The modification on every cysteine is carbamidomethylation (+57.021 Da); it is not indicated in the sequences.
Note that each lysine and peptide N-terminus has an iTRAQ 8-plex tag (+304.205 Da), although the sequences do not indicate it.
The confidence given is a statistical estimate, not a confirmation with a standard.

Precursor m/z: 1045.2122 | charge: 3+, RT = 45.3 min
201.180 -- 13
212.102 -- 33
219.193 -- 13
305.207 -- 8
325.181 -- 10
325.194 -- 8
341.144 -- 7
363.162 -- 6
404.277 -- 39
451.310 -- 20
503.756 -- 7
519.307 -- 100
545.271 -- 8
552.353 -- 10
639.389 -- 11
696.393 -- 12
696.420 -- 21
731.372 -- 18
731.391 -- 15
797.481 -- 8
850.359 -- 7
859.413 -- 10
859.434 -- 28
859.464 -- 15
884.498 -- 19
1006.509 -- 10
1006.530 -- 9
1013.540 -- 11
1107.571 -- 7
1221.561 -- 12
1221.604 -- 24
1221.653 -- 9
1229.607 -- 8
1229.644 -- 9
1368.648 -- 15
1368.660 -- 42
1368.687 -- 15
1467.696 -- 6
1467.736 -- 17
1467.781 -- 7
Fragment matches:
451.310: y1 +K
639.389: y3 +ST
696.420: y4 +G
797.481: y5 +T
884.498: y6 +S
1013.540: y7 +E
1229.607: y9 +SE
404.277: b1 +V
519.307: b2 +D
731.391: b4 +PD
859.434: b5 +Q
1006.509: b6 +F
1107.571: b7 +T
1221.604: b8 +N
1368.687: b9 +F
1467.736: b10 +V
212.102: int PN
341.144: int PDQ
Rank 1: VDPDQFTNFVIPNLSEESTGSTK
Conf.: 0.99
Molecular formula: C124[13C]14H217N33[15N]2O47; Precursor mass error: +2.3 ppm; Matched intensity: 61%; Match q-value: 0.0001; Order not shown by the fragments: P3-D4, I11-L14, S15-E16, S21-T22

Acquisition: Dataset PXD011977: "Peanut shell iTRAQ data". The sample under study is from Arachis hypogaea. Conditions of this sample: run type: fraction series; material: shell; extract: high-pH reversed-phase peptide fraction; itraq channels: mixed treatment conditions. Peptides were generated by digestion with trypsin. Instrument = TripleTOF 5600.